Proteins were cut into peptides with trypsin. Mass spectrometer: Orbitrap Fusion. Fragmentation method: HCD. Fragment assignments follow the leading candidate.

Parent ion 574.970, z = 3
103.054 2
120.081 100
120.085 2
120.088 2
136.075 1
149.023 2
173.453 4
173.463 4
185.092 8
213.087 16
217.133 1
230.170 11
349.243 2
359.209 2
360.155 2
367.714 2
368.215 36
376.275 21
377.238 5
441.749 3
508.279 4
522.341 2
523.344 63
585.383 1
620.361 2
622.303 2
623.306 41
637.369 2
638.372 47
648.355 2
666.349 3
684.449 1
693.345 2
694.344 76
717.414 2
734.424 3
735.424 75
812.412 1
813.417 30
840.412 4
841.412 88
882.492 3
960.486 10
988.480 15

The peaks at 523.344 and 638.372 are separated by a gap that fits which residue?
Difference 115.028, in line with aspartate (D) (residue mass 115.027).

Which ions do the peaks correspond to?
y1 +K(+229.16) = 376.275, y2 +F = 523.344, y3 +D = 638.372, y4 +P = 735.424, y4^2+ = 368.215, y5 +F = 882.492, y5^2+ = 441.749, b1 +(+229.16)-F = 377.238, b2 +M = 508.279, b3 +D = 623.306, b4 +A = 694.344, b5 +F = 841.412, b6 +F = 988.480, y3-18 = 620.361, y4-18 = 717.414, y4-18^2+ = 359.209, a1 = 349.243, a4 = 666.349, a5 = 813.417, a6 = 960.486, int PD-28 = 185.092, int PD = 213.087, int FPD = 360.155, Imm-F = 120.081, cleaved tag = 230.170

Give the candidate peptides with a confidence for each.
(+229.16)-FMDAFFPDFK(+229.16)
Estimated confidence: 0.99
Alternatives: nothing close

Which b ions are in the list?
b1, b2, b3, b4, b5 and b6.

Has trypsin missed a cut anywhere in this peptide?
Zero missed sites.